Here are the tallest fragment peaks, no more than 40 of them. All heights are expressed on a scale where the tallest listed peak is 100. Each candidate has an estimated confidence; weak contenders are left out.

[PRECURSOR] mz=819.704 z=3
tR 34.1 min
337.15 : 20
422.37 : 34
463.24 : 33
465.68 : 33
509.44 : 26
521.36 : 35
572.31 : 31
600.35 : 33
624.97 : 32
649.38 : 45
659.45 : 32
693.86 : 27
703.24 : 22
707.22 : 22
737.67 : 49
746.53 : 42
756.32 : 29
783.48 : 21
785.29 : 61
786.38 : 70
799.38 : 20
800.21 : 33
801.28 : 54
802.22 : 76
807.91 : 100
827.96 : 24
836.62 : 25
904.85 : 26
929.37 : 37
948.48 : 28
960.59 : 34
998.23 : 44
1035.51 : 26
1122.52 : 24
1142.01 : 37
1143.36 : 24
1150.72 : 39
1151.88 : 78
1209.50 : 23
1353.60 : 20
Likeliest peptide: (tmtpro)-SEQHGSSSGSSSSYGQHGSGSR
Confidence in the match: high, 99%
Other contenders: n/a
Modifications: a TMTpro tag on the N-terminus; Explained intensity: 60%; Cleavages seen: 15 of 21; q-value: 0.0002; From protein: Hornerin (HRNR, Q86YZ3); Residues: 970-991; Observed mass: 2456.090 Da
Marked peaks: b5^2 422.37; y5 463.24; b6^2 465.68; b7^2 509.44; b2 521.36; y6 600.35; b10^2 624.97; b3 649.38; b11-18^2 659.45; b12-18^2 or b12-17^2 703.24; b13-18^2 746.53; y8 785.29; b4 786.38; y17^2 807.91; y18^2 836.62; y19^2 904.85; b16^2 929.37; y9 948.48; b17^2 998.23; y10 1035.51; y11 1122.52; b21^2 1142.01; y12 1209.50; y14 1353.60

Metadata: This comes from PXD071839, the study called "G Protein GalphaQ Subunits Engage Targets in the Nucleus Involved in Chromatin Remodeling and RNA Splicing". This sample is of Homo sapiens origin. Experimental condition: strain: HEK293A; material: cells; extract: streptavidin pulldown of biotinylated proteins; multiplexed conditions: Galphaq(Q209L)-TurboID, Galphaq(wild type)-TurboID, TurboID-CaaX control. Digested with trypsin. These are CID spectra acquired on Orbitrap Fusion. Fragments were measured at unit resolution, so match them within 0.5 m/z.